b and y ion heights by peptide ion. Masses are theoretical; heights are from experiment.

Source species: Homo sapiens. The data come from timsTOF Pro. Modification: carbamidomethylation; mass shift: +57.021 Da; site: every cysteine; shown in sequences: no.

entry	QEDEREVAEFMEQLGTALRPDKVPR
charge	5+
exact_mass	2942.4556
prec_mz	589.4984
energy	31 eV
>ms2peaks
258.1085 / 16.9 b2
272.1717 / 12.7 y2
356.2110 / 31.5 y6 2+
371.2401 / 16.3 y3
490.8036 / 33.0 y8 2+
499.3351 / 89.3 y4
526.3222 / 43.7 y9 2+
543.7385 / 25.9 b9 2+
576.8460 / 16.1 y10 2+
605.3568 / 100.0 y11 2+
617.2728 / 22.5 b10 2+
658.2791 / 15.5 b5
661.8988 / 6.5 y12 2+
682.7930 / 14.4 b11 2+
711.4148 / 41.7 y6
725.9281 / 37.7 y13 2+
790.4494 / 16.1 y14 2+
855.9696 / 23.7 y15 2+
886.3901 / 15.5 b7
957.4272 / 13.2 b8
1086.4698 / 5.1 b9
1233.5382 / 17.7 b10

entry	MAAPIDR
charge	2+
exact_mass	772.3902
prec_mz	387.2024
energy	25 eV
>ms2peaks
274.1220 / 14.5 b3
371.1747 / 16.1 b4
403.2299 / 56.4 y3
484.2588 / 21.4 b5
500.2827 / 58.7 y4
571.3198 / 100.0 y5
642.3569 / 31.9 y6

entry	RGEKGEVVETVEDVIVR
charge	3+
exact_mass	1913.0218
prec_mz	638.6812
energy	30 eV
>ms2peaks
274.1874 / 38.7 y2
365.7083 / 29.5 y6 2+
378.7036 / 67.5 b7 2+
387.2714 / 48.7 y3
415.2425 / 41.0 y7 2+
428.2378 / 36.5 b8 2+
465.7664 / 24.7 y8 2+
471.2674 / 21.4 b4
486.3398 / 33.6 y4
492.7591 / 33.6 b9 2+
528.2889 / 16.6 b5
530.2877 / 87.5 y9 2+
543.2829 / 58.3 b10 2+
579.8219 / 29.5 y10 2+
592.8171 / 43.9 b11 2+
601.3668 / 65.7 y5
657.3315 / 39.8 b6
657.3384 / 21.8 b12 2+
714.8519 / 30.2 b13 2+
730.4094 / 100.0 y6
756.3999 / 40.6 b7
786.4356 / 19.6 y14 2+
829.4778 / 25.8 y7
855.4683 / 22.9 b8
930.5255 / 28.4 y8
984.5109 / 18.1 b9
1059.5681 / 34.3 y9
1158.6365 / 3.3 y10

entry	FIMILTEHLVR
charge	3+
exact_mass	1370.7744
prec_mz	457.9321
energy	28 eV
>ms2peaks
262.6688 / 97.6 y4 2+
387.2714 / 67.1 y3
392.2002 / 76.8 b3
434.2560 / 100.0 y7 2+
490.7980 / 65.9 y8 2+
524.3303 / 65.9 y4
618.3683 / 97.6 b5
653.3729 / 95.1 y5
754.4206 / 93.9 y6
867.5047 / 81.7 y7
980.5887 / 82.9 y8

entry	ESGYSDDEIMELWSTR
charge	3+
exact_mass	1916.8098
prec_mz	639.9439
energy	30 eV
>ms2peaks
276.1666 / 100.0 y2
363.1987 / 73.4 y3
437.1667 / 45.2 b4
549.2780 / 59.7 y4
640.3030 / 45.2 y10 2+
662.3621 / 53.2 y5
754.2526 / 29.8 b7
791.4046 / 83.9 y6
883.2952 / 75.0 b8
922.4451 / 26.6 y7
996.3793 / 64.5 b9
1035.5292 / 46.0 y8
1127.4198 / 37.1 b10

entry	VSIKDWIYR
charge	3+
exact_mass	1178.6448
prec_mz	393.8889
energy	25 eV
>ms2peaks
338.1823 / 94.7 y2
440.7374 / 89.4 y6 2+
451.2664 / 62.0 y3
637.3456 / 54.0 y4
752.3726 / 100.0 y5
880.4676 / 41.6 y6
993.5516 / 46.9 y7

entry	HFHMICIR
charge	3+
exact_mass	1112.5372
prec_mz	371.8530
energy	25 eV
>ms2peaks
285.1346 / 44.5 b2
288.2030 / 68.8 y2
415.2122 / 39.9 y6 2+
422.1935 / 56.6 b3
448.2337 / 66.5 y3
553.2340 / 34.1 b4
561.3177 / 100.0 y4
692.3582 / 73.4 y5

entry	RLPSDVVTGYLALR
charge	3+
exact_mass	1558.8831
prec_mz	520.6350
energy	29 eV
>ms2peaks
288.2030 / 35.3 y2
359.2401 / 55.5 y3
434.7480 / 33.5 b8 2+
454.2773 / 28.9 b4
472.3242 / 30.7 y4
569.3042 / 81.2 b5
635.3875 / 18.8 y5
668.3726 / 100.0 b6
692.4090 / 62.4 y6
693.3930 / 52.7 b13 2+
767.4410 / 30.3 b7
793.4567 / 28.4 y7
892.5251 / 21.1 y8
925.5101 / 18.3 b9

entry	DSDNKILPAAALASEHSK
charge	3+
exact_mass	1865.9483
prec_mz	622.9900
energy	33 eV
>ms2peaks
294.1428 / 47.3 y5 2+
318.0932 / 56.7 b3
371.2037 / 40.6 y3
421.7220 / 31.8 y8 2+
432.1361 / 43.2 b4
442.2296 / 66.2 b8 2+
457.2405 / 89.8 y9 2+
477.7482 / 79.1 b9 2+
500.2463 / 43.2 y4
513.2667 / 75.7 b10 2+
541.2855 / 60.2 y11 2+
548.7853 / 100.0 b11 2+
560.2311 / 46.6 b5
587.2784 / 54.7 y5
658.3155 / 81.7 y6
673.3151 / 43.2 b6
718.4170 / 54.7 y14 2+
771.3995 / 53.4 y7
786.3992 / 35.8 b7
842.4366 / 52.7 y8
913.4738 / 48.7 y9
954.4891 / 38.5 b9
984.5109 / 19.6 y10
1025.5262 / 29.7 b10
1081.5636 / 22.3 y11
1096.5634 / 39.9 b11
1194.6477 / 31.1 y12
1307.7318 / 6.1 y13

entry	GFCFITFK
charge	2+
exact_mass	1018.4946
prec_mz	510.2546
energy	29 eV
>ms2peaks
294.1812 / 46.7 y2
365.1278 / 42.1 b3
395.2289 / 100.0 y3
508.3130 / 98.0 y4
512.1962 / 30.9 b4
655.3813 / 57.2 y5
815.4120 / 35.5 y6

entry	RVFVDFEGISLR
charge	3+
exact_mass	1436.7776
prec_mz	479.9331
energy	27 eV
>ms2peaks
288.2030 / 25.8 y2
375.2350 / 27.1 y3
403.2452 / 32.2 b3
411.2294 / 22.6 y7 2+
488.3191 / 31.1 y4
502.3136 / 49.5 b4
518.2771 / 19.9 y9 2+
545.3406 / 100.0 y5
617.3406 / 57.2 b5
674.3832 / 42.0 y6
764.4090 / 18.3 b6
821.4516 / 14.9 y7
893.4516 / 33.3 b7
936.4785 / 5.1 y8
950.4730 / 11.7 b8